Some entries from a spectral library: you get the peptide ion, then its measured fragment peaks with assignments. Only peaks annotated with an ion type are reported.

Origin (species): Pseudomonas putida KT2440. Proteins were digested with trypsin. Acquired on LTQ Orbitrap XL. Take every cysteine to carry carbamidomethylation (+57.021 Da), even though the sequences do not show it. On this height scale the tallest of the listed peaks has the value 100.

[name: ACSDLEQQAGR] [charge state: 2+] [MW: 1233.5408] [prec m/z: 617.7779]
mass=175.119;height=14 (y(1)+)
mass=204.080;height=19 (a(2)+)
mass=232.075;height=54 (b(2)+)
mass=232.140;height=13 (y(2)+)
mass=303.177;height=13 (y(3)+)
mass=431.236;height=9 (y(4)+)
mass=559.294;height=29 (y(5)+)
mass=688.338;height=45 (y(6)+)
mass=801.414;height=22 (y(7)+)
mass=916.450;height=24 (y(8)+)
mass=1003.479;height=100 (y(9)+)
Reliability: near certain, 99%